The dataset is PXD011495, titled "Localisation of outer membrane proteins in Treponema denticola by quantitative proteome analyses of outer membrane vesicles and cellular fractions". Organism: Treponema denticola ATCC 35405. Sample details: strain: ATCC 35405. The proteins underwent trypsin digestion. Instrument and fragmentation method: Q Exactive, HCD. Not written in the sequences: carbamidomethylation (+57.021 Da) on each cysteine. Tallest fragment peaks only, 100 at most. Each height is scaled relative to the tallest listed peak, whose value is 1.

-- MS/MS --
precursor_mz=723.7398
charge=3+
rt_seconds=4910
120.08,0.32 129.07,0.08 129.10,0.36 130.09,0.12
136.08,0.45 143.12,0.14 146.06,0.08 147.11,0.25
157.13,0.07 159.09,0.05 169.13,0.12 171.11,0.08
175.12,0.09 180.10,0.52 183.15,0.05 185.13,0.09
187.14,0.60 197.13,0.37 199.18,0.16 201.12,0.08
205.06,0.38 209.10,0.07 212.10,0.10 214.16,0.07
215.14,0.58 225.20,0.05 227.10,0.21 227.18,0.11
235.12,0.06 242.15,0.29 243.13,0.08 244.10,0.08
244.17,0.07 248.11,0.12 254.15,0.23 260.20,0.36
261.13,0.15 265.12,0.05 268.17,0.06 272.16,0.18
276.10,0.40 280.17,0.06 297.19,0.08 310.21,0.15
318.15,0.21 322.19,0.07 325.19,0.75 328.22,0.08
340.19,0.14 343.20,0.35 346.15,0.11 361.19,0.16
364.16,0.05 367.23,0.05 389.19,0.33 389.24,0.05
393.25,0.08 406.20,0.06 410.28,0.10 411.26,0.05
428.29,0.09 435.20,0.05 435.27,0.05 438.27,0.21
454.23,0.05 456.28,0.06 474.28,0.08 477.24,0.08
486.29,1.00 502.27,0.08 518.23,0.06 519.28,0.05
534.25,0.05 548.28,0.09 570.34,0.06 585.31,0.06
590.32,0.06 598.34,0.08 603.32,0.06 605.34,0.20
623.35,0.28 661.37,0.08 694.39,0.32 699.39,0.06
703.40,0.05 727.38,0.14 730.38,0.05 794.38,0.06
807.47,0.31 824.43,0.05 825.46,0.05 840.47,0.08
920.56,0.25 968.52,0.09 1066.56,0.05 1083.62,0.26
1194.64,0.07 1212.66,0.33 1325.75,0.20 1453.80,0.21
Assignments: y4 = 486.29, b4-H2O = 325.19, int IT-CO = 187.14, int IT = 215.14, immonium Y = 136.08, int M(ox)GA = 276.10, int M(ox)G = 205.06, int IT-H2O = 197.13, y1-H2O = 129.10, y2 = 260.20, b4 = 343.20, y10 = 1212.66, int IM(ox)GA = 389.19, y6 = 694.39, y7 = 807.47, b3 = 242.15, y5 = 623.35, y9 = 1083.62, y1 = 147.11, y8 = 920.56, int GIT-H2O = 254.15, int IM(ox)G = 318.15, int PE = 227.10, b5-H2O = 438.27, y13 = 1453.80, y11 = 1325.75, y5-H2O = 605.34, int GIT = 272.16, int II-CO = 199.18, int ITI-H2O = 310.21, int IM(ox) = 261.13, int GI-CO = 143.12, int PEI = 340.19, y1-NH3 = 130.09, int II = 227.18, int AI = 185.13, a5 = 428.29, b2 = 129.07, int IE = 243.13, int ITI = 328.22, int GI = 171.11, a3 = 214.16, int LAH = 322.19, int AI-CO = 157.13, int AH = 209.10, int IEY = 406.20, b5 = 456.28, int HP = 235.12, y3 = 389.24, int AHPE = 435.20, int HPE = 364.16, int IEYL = 519.28, int LLAH = 435.27
Best candidate: AGITIIM(ox)GAIEYLLAHPEIK (confident, 99%)
Modifications: oxidation on M7
Elemental formula: C100H165N23O28S
Calculated mass: 2168.1915 Da
Precursor mass error: +2.8 ppm
Cleavages seen: 16 of 19
Protein: Peptidase T (pepT, Q73P74)
Residues: 139-158
Order not fixed by the main ion series: A1-G2, I6-M7, G8-A9